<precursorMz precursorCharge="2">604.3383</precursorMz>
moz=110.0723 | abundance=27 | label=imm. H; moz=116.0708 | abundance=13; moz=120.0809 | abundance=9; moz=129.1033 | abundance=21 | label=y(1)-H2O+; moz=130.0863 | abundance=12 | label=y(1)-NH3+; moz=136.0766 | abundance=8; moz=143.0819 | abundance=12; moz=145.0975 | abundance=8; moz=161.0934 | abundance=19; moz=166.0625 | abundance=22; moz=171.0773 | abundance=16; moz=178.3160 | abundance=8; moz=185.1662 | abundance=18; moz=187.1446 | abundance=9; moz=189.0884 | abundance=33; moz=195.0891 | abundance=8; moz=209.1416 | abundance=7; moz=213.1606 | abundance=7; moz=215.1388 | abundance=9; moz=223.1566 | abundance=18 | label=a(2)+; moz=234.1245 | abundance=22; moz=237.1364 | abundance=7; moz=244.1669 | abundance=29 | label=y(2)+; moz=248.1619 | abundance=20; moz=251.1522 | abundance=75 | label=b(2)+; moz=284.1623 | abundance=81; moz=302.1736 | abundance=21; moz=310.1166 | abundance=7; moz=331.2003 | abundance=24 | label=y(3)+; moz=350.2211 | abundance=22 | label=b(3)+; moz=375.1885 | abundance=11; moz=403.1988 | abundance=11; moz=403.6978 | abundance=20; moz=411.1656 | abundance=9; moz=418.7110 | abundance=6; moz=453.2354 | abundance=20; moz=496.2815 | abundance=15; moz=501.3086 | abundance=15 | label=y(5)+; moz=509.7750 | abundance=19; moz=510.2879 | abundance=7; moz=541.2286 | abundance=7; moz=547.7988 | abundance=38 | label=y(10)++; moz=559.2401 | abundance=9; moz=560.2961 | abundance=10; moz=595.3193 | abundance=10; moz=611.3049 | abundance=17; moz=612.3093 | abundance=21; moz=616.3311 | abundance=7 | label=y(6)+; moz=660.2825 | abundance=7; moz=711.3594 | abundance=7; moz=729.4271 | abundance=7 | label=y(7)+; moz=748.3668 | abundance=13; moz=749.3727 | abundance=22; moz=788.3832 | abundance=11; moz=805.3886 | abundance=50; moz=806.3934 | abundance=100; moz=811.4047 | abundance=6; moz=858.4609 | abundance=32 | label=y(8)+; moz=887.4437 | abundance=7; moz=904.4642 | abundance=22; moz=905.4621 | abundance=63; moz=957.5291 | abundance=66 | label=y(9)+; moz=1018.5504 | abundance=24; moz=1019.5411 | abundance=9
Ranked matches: {"LHVEIN(+0.98)GISPK": "high, 99%"}
Formula: C54H90N14O17
Precursor mass error: +1.0 ppm
Matched intensity: 30%
Bond coverage: 8 of 10
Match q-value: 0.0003
Organism: Mus musculus

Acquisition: The specimen is from Mus musculus. Conditions of this sample: strain: HEK293T; material: immunoprecipitate from cells. The enzyme used for digestion was trypsin. Instrument: Orbitrap Fusion Lumos, HCD.